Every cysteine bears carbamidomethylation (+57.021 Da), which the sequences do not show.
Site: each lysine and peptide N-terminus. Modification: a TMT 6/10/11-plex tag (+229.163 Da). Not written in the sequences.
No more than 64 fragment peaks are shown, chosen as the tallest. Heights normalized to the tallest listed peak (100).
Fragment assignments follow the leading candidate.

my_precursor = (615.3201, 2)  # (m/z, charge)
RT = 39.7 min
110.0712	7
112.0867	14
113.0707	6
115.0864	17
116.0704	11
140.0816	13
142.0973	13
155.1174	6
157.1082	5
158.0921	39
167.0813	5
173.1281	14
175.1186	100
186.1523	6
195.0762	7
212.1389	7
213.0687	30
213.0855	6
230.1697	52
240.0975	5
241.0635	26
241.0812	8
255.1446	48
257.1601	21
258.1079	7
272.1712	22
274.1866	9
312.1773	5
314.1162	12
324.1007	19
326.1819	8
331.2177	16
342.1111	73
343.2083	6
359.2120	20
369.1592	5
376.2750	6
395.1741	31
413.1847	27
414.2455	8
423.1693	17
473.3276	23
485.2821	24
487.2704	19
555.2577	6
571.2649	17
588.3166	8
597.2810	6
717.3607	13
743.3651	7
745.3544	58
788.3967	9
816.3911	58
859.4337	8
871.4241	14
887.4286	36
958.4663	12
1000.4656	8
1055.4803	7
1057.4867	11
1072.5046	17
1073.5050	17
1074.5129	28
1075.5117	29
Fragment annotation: y1 (175.1186), y2 (272.1712), y3 (343.2083), y4 (414.2455), y5 (485.2821), y7 (743.3651), y8 (871.4241), b1 (359.2120), b2 (487.2704), b4 (745.3544), b5 (816.3911), b6 (887.4286), b7 (958.4663), y1-H2O (157.1082), y1-NH3 (158.0921), y2-NH3 (255.1446), y3-NH3 (326.1819), a1 (331.2177), a3 (588.3166), a4 (717.3607), a5 (788.3967), a6 (859.4337), QE-H2O internal (240.0975), QE internal (258.1079), imm R-NH3 (112.0867), tag ion (230.1697)
Rank 1: EQEEAAAPR
Est. probability: 99%
Chemical formula: C48[13C]4H85N14[15N]O19
Matched intensity: 52%
Bonds covered: 7 of 8

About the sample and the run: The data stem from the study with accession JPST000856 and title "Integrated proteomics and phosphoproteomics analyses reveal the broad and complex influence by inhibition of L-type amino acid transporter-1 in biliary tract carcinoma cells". The origin of the sample is Homo sapiens. Recorded for this sample: strain: KKU-055; material: biliary tract cancer cells; extract: whole proteome. Proteins were subjected to digestion with trypsin. Spectra from Q Exactive.